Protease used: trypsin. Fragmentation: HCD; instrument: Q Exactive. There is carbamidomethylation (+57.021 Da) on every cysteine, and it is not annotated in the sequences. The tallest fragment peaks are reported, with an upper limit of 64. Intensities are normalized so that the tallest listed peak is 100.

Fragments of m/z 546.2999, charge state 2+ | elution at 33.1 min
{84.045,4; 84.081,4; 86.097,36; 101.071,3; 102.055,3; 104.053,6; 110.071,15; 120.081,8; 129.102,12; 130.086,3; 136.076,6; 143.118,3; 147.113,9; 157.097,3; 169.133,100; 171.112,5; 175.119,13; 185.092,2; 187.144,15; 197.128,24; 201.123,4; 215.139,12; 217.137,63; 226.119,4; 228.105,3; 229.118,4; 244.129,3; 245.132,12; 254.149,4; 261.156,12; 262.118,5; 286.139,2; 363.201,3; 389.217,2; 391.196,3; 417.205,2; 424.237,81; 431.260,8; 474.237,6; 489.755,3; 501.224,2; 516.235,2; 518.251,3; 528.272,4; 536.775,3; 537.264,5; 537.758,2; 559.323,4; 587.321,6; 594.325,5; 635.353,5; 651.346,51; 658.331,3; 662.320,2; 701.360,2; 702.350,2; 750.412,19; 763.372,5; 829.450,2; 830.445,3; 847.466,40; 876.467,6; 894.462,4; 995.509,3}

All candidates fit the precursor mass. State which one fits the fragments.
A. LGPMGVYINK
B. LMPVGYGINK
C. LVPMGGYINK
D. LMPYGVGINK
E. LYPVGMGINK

B = LMPVGYGINK. How many b and y ions match? 4 for A, 10 for B, 5 for C, 8 for D and 4 for E.

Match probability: 99%
Peak identities:
Imm-K-NH3 84.081
Imm-L/I 86.097
Imm-M 104.053
y1-H2O 129.102
y1-NH3 130.086
Imm-Y 136.076
int GI-CO 143.118
y1 147.113
int VG 157.097
int PV-CO 169.133
int GI 171.112
int PV 197.128
a2 217.137
y2-NH3 244.129
b2 245.132
int PVG 254.149
y2 261.156
int GYGI 391.196
y8++ 424.237
y4 431.260
int PVGYG 474.237
y9++ 489.755
int PVGYGI 587.321
y5 594.325
y6 651.346
y7 750.412
y8-NH3 830.445
y8 847.466